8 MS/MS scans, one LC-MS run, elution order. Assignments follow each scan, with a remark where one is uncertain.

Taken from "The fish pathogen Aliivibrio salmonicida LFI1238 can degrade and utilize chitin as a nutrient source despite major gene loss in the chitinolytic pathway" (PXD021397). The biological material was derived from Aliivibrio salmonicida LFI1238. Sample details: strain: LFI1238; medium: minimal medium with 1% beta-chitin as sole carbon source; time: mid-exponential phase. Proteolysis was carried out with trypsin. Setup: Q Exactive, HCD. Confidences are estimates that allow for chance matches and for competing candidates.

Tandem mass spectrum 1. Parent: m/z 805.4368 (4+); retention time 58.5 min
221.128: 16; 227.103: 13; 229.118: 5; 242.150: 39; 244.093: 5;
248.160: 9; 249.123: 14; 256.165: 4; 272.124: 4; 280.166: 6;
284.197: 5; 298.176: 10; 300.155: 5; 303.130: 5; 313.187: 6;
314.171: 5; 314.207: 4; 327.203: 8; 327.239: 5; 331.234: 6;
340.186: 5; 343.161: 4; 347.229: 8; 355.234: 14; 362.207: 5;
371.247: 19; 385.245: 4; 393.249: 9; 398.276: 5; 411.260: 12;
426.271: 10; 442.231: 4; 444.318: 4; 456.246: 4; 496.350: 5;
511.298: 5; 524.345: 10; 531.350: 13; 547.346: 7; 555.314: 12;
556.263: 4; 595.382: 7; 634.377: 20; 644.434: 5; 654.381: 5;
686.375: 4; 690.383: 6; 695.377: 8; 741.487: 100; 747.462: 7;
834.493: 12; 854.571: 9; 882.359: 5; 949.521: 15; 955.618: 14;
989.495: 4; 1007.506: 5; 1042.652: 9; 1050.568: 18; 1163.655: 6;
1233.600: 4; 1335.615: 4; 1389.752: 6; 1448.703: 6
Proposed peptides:
- AAVLAEVENEVNEHAILASNTSTIPISLLAK picked at isotope +1 (prob. 0.30)
- AAVLAEVEN[Deamidated]EVNEHAILASNTSTIPISLLAK (prob. 0.20)
- AAVLAEVENEVN[Deamidated]EHAILASNTSTIPISLLAK (prob. 0.20)
- AAVLAEVENEVNEHAILASN[Deamidated]TSTIPISLLAK (prob. 0.20)
Labelled peaks, taking the likeliest candidate:
221.128: 16 "?"; 227.103: 13 "?"; 229.118: 5 "internal EV"; 242.150: 39 "b3"; 244.093: 5 "internal EN";
248.160: 9 "?"; 249.123: 14 "?"; 256.165: 4 "?"; 272.124: 4 "?"; 280.166: 6 "internal PIS-H2O";
284.197: 5 "internal AVL"; 298.176: 10 "internal PIS"; 300.155: 5 "internal AEV"; 303.130: 5 "internal SNT"; 313.187: 6 "?";
314.171: 5 "internal LAE"; 314.207: 4 "y3-NH3"; 327.203: 8 "?"; 327.239: 5 "a4"; 331.234: 6 "y3";
340.186: 5 "?"; 343.161: 4 "internal VEN"; 347.229: 8 "?"; 355.234: 14 "b4"; 362.207: 5 "?";
371.247: 19 "y7++"; 385.245: 4 "internal ILAS"; 393.249: 9 "?"; 398.276: 5 "a5"; 411.260: 12 "internal IPIS";
426.271: 10 "b5"; 442.231: 4 "?"; 444.318: 4 "y4"; 456.246: 4 "?"; 496.350: 5 "?";
511.298: 5 "?"; 524.345: 10 "internal PISLL"; 531.350: 13 "y5"; 547.346: 7 "?"; 555.314: 12 "b6";
556.263: 4 "?"; 595.382: 7 "internal PISLLA"; 634.377: 20 "?"; 644.434: 5 "y6"; 654.381: 5 "b7";
686.375: 4 "?"; 690.383: 6 "?"; 695.377: 8 "?"; 741.487: 100 "y7"; 747.462: 7 "?";
834.493: 12 "?"; 854.571: 9 "y8"; 882.359: 5 "?"; 949.521: 15 "?"; 955.618: 14 "y9";
989.495: 4 "?"; 1007.506: 5 "?"; 1042.652: 9 "y10"; 1050.568: 18 "?"; 1163.655: 6 "?";
1233.600: 4 "?"; 1335.615: 4 "?"; 1389.752: 6 "?"; 1448.703: 6 "?"

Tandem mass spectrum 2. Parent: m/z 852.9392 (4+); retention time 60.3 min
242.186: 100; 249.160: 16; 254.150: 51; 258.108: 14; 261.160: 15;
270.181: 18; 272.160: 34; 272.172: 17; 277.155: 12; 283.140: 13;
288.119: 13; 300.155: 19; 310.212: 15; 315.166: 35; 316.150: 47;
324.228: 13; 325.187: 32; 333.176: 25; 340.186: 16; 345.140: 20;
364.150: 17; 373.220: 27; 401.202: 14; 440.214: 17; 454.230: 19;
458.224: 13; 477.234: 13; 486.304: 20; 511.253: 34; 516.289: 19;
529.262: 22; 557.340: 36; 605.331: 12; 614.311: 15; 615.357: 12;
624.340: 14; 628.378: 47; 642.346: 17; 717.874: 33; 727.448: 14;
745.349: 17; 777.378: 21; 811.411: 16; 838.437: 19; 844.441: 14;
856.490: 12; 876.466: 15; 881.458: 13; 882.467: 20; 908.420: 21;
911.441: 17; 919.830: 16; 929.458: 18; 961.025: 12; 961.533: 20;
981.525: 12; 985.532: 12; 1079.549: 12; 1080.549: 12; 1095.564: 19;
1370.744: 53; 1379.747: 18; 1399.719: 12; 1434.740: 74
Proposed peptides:
- ALSAGELTADLAGNKPALTTSAMGDKIAEYILNS picked at isotope +2 (prob. 0.30)
- ALSAGELTADLAGNKPALTTSAMGDKIAEYILN[Deamidated]S picked at isotope +1 (prob. 0.15)
- ALSAGELTADLAGN[Deamidated]KPALTTSAMGDKIAEYILNS picked at isotope +1 (prob. 0.15)
Labelled peaks, taking the likeliest candidate:
242.186: 100 "?"; 249.160: 16 "?"; 254.150: 51 "b3-H2O"; 258.108: 14 "internal AGE"; 261.160: 15 "?";
270.181: 18 "?"; 272.160: 34 "b3"; 272.172: 17 "?"; 277.155: 12 "?"; 283.140: 13 "?";
288.119: 13 "internal TAD"; 300.155: 19 "internal GEL"; 310.212: 15 "?"; 315.166: 35 "y3-H2O"; 316.150: 47 "y3-NH3";
324.228: 13 "?"; 325.187: 32 "b4-H2O"; 333.176: 25 "y3"; 340.186: 16 "?"; 345.140: 20 "internal SAGE";
364.150: 17 "internal AEY"; 373.220: 27 "?"; 401.202: 14 "internal GELT"; 440.214: 17 "?"; 454.230: 19 "?";
458.224: 13 "?"; 477.234: 13 "internal IAEY"; 486.304: 20 "?"; 511.253: 34 "b6-H2O"; 516.289: 19 "?";
529.262: 22 "b6"; 557.340: 36 "?"; 605.331: 12 "?"; 614.311: 15 "?"; 615.357: 12 "?";
624.340: 14 "b7-H2O"; 628.378: 47 "?"; 642.346: 17 "b7"; 717.874: 33 "?"; 727.448: 14 "?";
745.349: 17 "?"; 777.378: 21 "?"; 811.411: 16 "?"; 838.437: 19 "?"; 844.441: 14 "?";
856.490: 12 "?"; 876.466: 15 "?"; 881.458: 13 "?"; 882.467: 20 "?"; 908.420: 21 "?";
911.441: 17 "b10-H2O"; 919.830: 16 "?"; 929.458: 18 "b10"; 961.025: 12 "?"; 961.533: 20 "?";
981.525: 12 "?"; 985.532: 12 "?"; 1079.549: 12 "?"; 1080.549: 12 "?"; 1095.564: 19 "b12-H2O";
1370.744: 53 "?"; 1379.747: 18 "?"; 1399.719: 12 "b29++"; 1434.740: 74 "?"

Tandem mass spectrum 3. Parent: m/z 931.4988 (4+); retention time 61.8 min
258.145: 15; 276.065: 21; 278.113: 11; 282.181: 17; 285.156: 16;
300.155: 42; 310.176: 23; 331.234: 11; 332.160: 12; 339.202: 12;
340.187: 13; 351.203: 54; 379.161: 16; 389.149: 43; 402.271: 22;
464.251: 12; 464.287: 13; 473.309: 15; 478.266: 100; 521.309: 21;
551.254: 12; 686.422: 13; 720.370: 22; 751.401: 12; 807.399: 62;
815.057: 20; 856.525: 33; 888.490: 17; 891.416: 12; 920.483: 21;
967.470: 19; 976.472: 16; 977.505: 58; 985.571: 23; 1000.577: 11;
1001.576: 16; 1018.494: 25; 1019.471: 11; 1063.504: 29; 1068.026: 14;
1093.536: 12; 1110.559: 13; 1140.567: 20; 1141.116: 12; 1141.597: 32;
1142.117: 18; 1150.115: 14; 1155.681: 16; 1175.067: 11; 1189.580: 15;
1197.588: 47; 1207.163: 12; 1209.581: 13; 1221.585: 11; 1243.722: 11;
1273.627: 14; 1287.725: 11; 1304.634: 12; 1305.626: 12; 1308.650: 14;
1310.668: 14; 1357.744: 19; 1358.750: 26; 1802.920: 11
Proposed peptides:
- FEDKTNQLSPELSSLLKPAISIIGYGLSNQPAYK picked at isotope +1 (prob. 0.90)
Labelled peaks:
258.145: 15 "internal GLS"; 276.065: 21 "?"; 278.113: 11 "internal GYG"; 282.181: 17 "internal PAI"; 285.156: 16 "?";
300.155: 42 "?"; 310.176: 23 "y2"; 331.234: 11 "?"; 332.160: 12 "internal PAY"; 339.202: 12 "?";
340.187: 13 "internal PEL"; 351.203: 54 "?"; 379.161: 16 "?"; 389.149: 43 "?"; 402.271: 22 "?";
464.251: 12 "?"; 464.287: 13 "?"; 473.309: 15 "?"; 478.266: 100 "y4"; 521.309: 21 "?";
551.254: 12 "?"; 686.422: 13 "?"; 720.370: 22 "y6"; 751.401: 12 "?"; 807.399: 62 "y7";
815.057: 20 "?"; 856.525: 33 "?"; 888.490: 17 "?"; 891.416: 12 "?"; 920.483: 21 "y8";
967.470: 19 "?"; 976.472: 16 "b8"; 977.505: 58 "y9"; 985.571: 23 "?"; 1000.577: 11 "?";
1001.576: 16 "?"; 1018.494: 25 "?"; 1019.471: 11 "?"; 1063.504: 29 "b9"; 1068.026: 14 "?";
1093.536: 12 "?"; 1110.559: 13 "?"; 1140.567: 20 "y10"; 1141.116: 12 "b21-H2O++"; 1141.597: 32 "b21-NH3++";
1142.117: 18 "?"; 1150.115: 14 "b21++"; 1155.681: 16 "?"; 1175.067: 11 "?"; 1189.580: 15 "?";
1197.588: 47 "y11"; 1207.163: 12 "?"; 1209.581: 13 "?"; 1221.585: 11 "?"; 1243.722: 11 "?";
1273.627: 14 "?"; 1287.725: 11 "?"; 1304.634: 12 "?"; 1305.626: 12 "?"; 1308.650: 14 "?";
1310.668: 14 "y12"; 1357.744: 19 "?"; 1358.750: 26 "?"; 1802.920: 11 "b16"

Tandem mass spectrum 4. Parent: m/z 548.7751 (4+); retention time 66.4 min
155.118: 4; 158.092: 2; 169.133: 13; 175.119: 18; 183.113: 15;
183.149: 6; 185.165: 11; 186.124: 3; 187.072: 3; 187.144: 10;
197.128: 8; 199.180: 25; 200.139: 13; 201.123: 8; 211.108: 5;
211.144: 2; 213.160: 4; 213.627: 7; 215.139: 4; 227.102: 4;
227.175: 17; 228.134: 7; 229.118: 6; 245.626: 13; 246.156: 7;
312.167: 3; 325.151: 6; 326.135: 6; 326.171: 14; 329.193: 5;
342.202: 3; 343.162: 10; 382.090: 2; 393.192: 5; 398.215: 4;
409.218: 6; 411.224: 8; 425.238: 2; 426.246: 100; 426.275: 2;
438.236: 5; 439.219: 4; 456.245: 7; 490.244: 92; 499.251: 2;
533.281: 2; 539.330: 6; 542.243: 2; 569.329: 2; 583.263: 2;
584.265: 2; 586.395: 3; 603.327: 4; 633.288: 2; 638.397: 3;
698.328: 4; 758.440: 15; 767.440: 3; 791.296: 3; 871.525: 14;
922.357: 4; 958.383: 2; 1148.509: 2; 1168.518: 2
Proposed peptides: none found

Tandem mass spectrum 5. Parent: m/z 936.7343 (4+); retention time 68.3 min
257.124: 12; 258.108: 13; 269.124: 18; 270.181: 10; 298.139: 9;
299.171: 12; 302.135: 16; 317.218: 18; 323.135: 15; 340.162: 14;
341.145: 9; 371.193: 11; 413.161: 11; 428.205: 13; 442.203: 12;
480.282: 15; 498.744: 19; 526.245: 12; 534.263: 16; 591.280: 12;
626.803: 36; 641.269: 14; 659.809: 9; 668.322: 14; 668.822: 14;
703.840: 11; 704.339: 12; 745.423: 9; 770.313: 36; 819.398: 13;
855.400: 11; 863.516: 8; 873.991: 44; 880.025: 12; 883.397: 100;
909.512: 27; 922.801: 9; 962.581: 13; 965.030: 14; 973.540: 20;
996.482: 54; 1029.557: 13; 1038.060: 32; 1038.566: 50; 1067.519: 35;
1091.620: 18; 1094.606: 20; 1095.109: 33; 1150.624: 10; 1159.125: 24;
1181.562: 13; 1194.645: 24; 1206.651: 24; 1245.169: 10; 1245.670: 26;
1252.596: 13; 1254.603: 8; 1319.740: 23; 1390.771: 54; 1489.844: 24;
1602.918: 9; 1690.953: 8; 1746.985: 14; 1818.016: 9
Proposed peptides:
- M[Oxidation]QHLDEIIANATAEIEQAGSLVALDEVRVQYLGK picked at isotope +3 (prob. 0.98)
Labelled peaks:
257.124: 12 "internal ANA"; 258.108: 13 "internal EQ"; 269.124: 18 "?"; 270.181: 10 "?"; 298.139: 9 "?";
299.171: 12 "internal IAN"; 302.135: 16 "internal TAE"; 317.218: 18 "y3"; 323.135: 15 "?"; 340.162: 14 "?";
341.145: 9 "?"; 371.193: 11 "internal IEQ"; 413.161: 11 "b3"; 428.205: 13 "?"; 442.203: 12 "b7++";
480.282: 15 "y4"; 498.744: 19 "b8++"; 526.245: 12 "b4"; 534.263: 16 "b9++"; 591.280: 12 "b10++";
626.803: 36 "b11++"; 641.269: 14 "b5"; 659.809: 9 "?"; 668.322: 14 "b12-H2O++"; 668.822: 14 "b12-H2O++ M+1";
703.840: 11 "b13-H2O++"; 704.339: 12 "b13-NH3++"; 745.423: 9 "y13++"; 770.313: 36 "b6"; 819.398: 13 "b7-CH4SO";
855.400: 11 "a7"; 863.516: 8 "y7"; 873.991: 44 "y16++"; 880.025: 12 "?"; 883.397: 100 "b7";
909.512: 27 "y17++"; 922.801: 9 "?"; 962.581: 13 "y8"; 965.030: 14 "y18-NH3++"; 973.540: 20 "y18++";
996.482: 54 "b8"; 1029.557: 13 "y19-NH3++"; 1038.060: 32 "y19++"; 1038.566: 50 "y19++ M+1"; 1067.519: 35 "b9";
1091.620: 18 "y9"; 1094.606: 20 "y20++"; 1095.109: 33 "y20++ M+1"; 1150.624: 10 "?"; 1159.125: 24 "y21++";
1181.562: 13 "b10"; 1194.645: 24 "y22++"; 1206.651: 24 "y10"; 1245.169: 10 "y23++"; 1245.670: 26 "y23++ M+1";
1252.596: 13 "b11"; 1254.603: 8 "?"; 1319.740: 23 "y11"; 1390.771: 54 "y12"; 1489.844: 24 "y13";
1602.918: 9 "y14"; 1690.953: 8 "?"; 1746.985: 14 "y16"; 1818.016: 9 "y17"

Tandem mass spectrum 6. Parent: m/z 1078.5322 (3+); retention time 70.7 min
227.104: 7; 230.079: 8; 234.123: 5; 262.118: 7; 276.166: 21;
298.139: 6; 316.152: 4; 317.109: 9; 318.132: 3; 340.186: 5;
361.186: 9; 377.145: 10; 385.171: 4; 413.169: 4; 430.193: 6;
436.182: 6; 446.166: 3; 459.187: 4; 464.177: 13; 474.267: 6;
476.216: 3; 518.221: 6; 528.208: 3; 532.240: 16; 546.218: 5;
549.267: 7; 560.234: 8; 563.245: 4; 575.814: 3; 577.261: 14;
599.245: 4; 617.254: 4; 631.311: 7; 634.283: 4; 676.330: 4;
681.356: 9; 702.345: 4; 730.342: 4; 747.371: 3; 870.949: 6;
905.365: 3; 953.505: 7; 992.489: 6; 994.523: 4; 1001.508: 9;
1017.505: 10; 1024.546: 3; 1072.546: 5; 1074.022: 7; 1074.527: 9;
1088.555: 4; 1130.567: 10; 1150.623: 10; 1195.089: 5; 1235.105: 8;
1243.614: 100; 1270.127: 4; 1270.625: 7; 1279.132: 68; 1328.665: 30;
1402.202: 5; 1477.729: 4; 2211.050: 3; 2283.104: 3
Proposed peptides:
- LSDNFVAPELYNEFVAASDRIAELYETR picked at isotope +1 (prob. 0.99)
Labelled peaks:
227.104: 7 "internal PE"; 230.079: 8 "internal DN"; 234.123: 5 "internal NF-CO"; 262.118: 7 "internal NF"; 276.166: 21 "y2";
298.139: 6 "b3-H2O"; 316.152: 4 "b3"; 317.109: 9 "internal SDN"; 318.132: 3 "?"; 340.186: 5 "internal PEL";
361.186: 9 "internal NFV"; 377.145: 10 "internal DNF"; 385.171: 4 "?"; 413.169: 4 "b4-NH3"; 430.193: 6 "b4";
436.182: 6 "?"; 446.166: 3 "?"; 459.187: 4 "?"; 464.177: 13 "internal SDNF"; 474.267: 6 "?";
476.216: 3 "internal DNFV"; 518.221: 6 "?"; 528.208: 3 "?"; 532.240: 16 "?"; 546.218: 5 "?";
549.267: 7 "a5"; 560.234: 8 "b5-NH3"; 563.245: 4 "?"; 575.814: 3 "y9++"; 577.261: 14 "b5";
599.245: 4 "?"; 617.254: 4 "?"; 631.311: 7 "?"; 634.283: 4 "?"; 676.330: 4 "b6";
681.356: 9 "y5"; 702.345: 4 "?"; 730.342: 4 "b7-NH3"; 747.371: 3 "b7"; 870.949: 6 "y15++";
905.365: 3 "?"; 953.505: 7 "?"; 992.489: 6 "y17++"; 994.523: 4 "y8"; 1001.508: 9 "?";
1017.505: 10 "?"; 1024.546: 3 "?"; 1072.546: 5 "?"; 1074.022: 7 "y18++"; 1074.527: 9 "y18++ M+1";
1088.555: 4 "?"; 1130.567: 10 "y19++"; 1150.623: 10 "y9"; 1195.089: 5 "y20++"; 1235.105: 8 "y21-NH3++";
1243.614: 100 "y21++"; 1270.127: 4 "y22-H2O++"; 1270.625: 7 "y22-NH3++"; 1279.132: 68 "y22++"; 1328.665: 30 "y23++";
1402.202: 5 "y24++"; 1477.729: 4 "y13-NH3"; 2211.050: 3 "?"; 2283.104: 3 "?"

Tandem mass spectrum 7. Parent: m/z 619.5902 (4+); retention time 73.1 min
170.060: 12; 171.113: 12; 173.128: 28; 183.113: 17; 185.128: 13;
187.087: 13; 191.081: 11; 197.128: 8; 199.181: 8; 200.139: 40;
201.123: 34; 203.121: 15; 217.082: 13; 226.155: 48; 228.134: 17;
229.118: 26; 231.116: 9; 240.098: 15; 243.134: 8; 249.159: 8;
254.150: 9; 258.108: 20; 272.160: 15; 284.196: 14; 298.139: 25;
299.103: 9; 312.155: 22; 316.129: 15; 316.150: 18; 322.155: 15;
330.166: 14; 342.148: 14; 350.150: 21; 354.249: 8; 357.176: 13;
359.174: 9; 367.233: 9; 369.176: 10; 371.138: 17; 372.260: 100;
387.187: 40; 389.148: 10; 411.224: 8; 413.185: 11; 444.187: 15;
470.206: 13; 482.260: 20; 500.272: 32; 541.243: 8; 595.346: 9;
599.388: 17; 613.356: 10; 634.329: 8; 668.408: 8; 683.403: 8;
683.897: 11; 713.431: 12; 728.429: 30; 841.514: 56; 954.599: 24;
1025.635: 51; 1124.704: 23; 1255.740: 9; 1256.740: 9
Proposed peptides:
- IDTVALYWEQMVAILENIPKK picked at isotope +1 (prob. 0.99)
Labelled peaks:
170.060: 12 "?"; 171.113: 12 "internal VA"; 173.128: 28 "?"; 183.113: 17 "?"; 185.128: 13 "internal AL";
187.087: 13 "?"; 191.081: 11 "?"; 197.128: 8 "?"; 199.181: 8 "?"; 200.139: 40 "internal NI-CO";
201.123: 34 "a2"; 203.121: 15 "internal MV-CO"; 217.082: 13 "internal DT"; 226.155: 48 "internal PK"; 228.134: 17 "internal NI";
229.118: 26 "b2"; 231.116: 9 "internal MV"; 240.098: 15 "internal EQ-H2O"; 243.134: 8 "internal LE"; 249.159: 8 "?";
254.150: 9 "internal TVA-H2O"; 258.108: 20 "internal EQ"; 272.160: 15 "internal TVA"; 284.196: 14 "internal VAL"; 298.139: 25 "internal DTV-H2O";
299.103: 9 "?"; 312.155: 22 "b3-H2O"; 316.129: 15 "internal WE"; 316.150: 18 "internal DTV"; 322.155: 15 "internal YW-CO";
330.166: 14 "b3"; 342.148: 14 "?"; 350.150: 21 "internal YW"; 354.249: 8 "y3-H2O"; 357.176: 13 "internal LEN";
359.174: 9 "internal QMV"; 367.233: 9 "?"; 369.176: 10 "?"; 371.138: 17 "internal EQM-H2O"; 372.260: 100 "y3";
387.187: 40 "internal DTVA"; 389.148: 10 "internal EQM"; 411.224: 8 "b4-H2O"; 413.185: 11 "?"; 444.187: 15 "internal WEQ";
470.206: 13 "?"; 482.260: 20 "b5-H2O"; 500.272: 32 "b5"; 541.243: 8 "?"; 595.346: 9 "b6-H2O";
599.388: 17 "y5"; 613.356: 10 "b6"; 634.329: 8 "?"; 668.408: 8 "?"; 683.403: 8 "y12-H2O++";
683.897: 11 "y12-NH3++"; 713.431: 12 "?"; 728.429: 30 "y6"; 841.514: 56 "y7"; 954.599: 24 "y8";
1025.635: 51 "y9"; 1124.704: 23 "y10"; 1255.740: 9 "y11"; 1256.740: 9 "y11 M+1"

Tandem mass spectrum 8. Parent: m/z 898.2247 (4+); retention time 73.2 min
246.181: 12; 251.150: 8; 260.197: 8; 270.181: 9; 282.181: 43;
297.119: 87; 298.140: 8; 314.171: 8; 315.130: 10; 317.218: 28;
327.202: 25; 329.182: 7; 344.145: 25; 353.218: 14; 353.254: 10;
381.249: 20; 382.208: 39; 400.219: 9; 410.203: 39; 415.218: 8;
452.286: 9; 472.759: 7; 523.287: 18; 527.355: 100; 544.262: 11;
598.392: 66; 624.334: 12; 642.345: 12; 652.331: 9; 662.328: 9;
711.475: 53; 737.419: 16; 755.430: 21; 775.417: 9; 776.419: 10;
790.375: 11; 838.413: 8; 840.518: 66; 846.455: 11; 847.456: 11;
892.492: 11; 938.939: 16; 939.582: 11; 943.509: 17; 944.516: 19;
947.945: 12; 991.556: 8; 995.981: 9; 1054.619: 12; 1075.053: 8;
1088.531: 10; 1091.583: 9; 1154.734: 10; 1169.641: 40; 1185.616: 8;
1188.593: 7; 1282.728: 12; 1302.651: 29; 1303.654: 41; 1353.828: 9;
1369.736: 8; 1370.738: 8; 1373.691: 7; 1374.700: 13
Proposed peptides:
- EKAAELLGTM[Oxidation]QGGYNIDSLVSLLDDVELAPIAVK picked at isotope +1 (prob. 0.99)
Labelled peaks:
246.181: 12 "y2"; 251.150: 8 "?"; 260.197: 8 "?"; 270.181: 9 "?"; 282.181: 43 "internal LAP";
297.119: 87 "?"; 298.140: 8 "?"; 314.171: 8 "internal AEL"; 315.130: 10 "?"; 317.218: 28 "y3";
327.202: 25 "?"; 329.182: 7 "b3"; 344.145: 25 "internal LDD"; 353.218: 14 "internal APIA"; 353.254: 10 "?";
381.249: 20 "internal PIAV"; 382.208: 39 "b4-H2O"; 400.219: 9 "b4"; 410.203: 39 "?"; 415.218: 8 "internal DSLV";
452.286: 9 "?"; 472.759: 7 "?"; 523.287: 18 "?"; 527.355: 100 "y5"; 544.262: 11 "?";
598.392: 66 "y6"; 624.334: 12 "b6-H2O"; 642.345: 12 "b6"; 652.331: 9 "?"; 662.328: 9 "?";
711.475: 53 "y7"; 737.419: 16 "b7-H2O"; 755.430: 21 "b7"; 775.417: 9 "?"; 776.419: 10 "?";
790.375: 11 "b15++"; 838.413: 8 "?"; 840.518: 66 "y8"; 846.455: 11 "?"; 847.456: 11 "?";
892.492: 11 "?"; 938.939: 16 "b18-H2O++"; 939.582: 11 "y9"; 943.509: 17 "?"; 944.516: 19 "?";
947.945: 12 "b18++"; 991.556: 8 "?"; 995.981: 9 "b19-NH3++"; 1054.619: 12 "y10"; 1075.053: 8 "?";
1088.531: 10 "b21-H2O++"; 1091.583: 9 "?"; 1154.734: 10 "?"; 1169.641: 40 "y11"; 1185.616: 8 "?";
1188.593: 7 "b11"; 1282.728: 12 "y12"; 1302.651: 29 "?"; 1303.654: 41 "?"; 1353.828: 9 "?";
1369.736: 8 "?"; 1370.738: 8 "?"; 1373.691: 7 "?"; 1374.700: 13 "?"